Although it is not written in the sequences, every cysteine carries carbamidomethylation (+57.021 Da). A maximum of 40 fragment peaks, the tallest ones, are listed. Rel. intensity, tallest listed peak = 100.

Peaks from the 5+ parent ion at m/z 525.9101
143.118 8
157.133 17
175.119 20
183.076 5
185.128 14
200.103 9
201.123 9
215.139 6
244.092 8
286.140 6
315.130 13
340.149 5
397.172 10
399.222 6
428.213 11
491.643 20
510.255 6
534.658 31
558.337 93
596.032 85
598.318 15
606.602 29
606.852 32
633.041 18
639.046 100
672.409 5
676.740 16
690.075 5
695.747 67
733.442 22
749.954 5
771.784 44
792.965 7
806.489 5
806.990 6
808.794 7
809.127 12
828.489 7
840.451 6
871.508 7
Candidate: IAQDLGLELAELVQRLFRVASKR, 99%
Modified residues: none | Elemental formula: C117H201N35O33 | Theoretical neutral mass: 2624.5126 Da | Error: +0.6 ppm | Matched intensity: 77% | Bond coverage: 11 of 22 | Organism: Homo sapiens | Observed mass: 2624.514 Da | Residues the ladder does not order: I1-A2, L12-K22
Ions assigned:
143.118 8 none
157.133 17 a2
175.119 20 y1
183.076 5 none
185.128 14 b2
200.103 9 int. AQ
201.123 9 none
215.139 6 none
244.092 8 int. QD
286.140 6 int. DLG
315.130 13 int. AQD
340.149 5 none
397.172 10 none
399.222 6 int. DLGL
428.213 11 b4
491.643 20 y12+++
510.255 6 none
534.658 31 y13+++
558.337 93 y14+++
596.032 85 y15+++
598.318 15 b6
606.602 29 none
606.852 32 none
633.041 18 none
639.046 100 y16+++
672.409 5 none
676.740 16 y17+++
690.075 5 none
695.747 67 y18+++
733.442 22 y19+++
749.954 5 none
771.784 44 y20+++
792.965 7 y13-NH3++
806.489 5 none
806.990 6 none
808.794 7 none
809.127 12 none
828.489 7 y14-NH3++
840.451 6 b8
871.508 7 none

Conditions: Sample origin: Homo sapiens. Enzyme used for proteolysis: trypsin. Fragmentation type: HCD.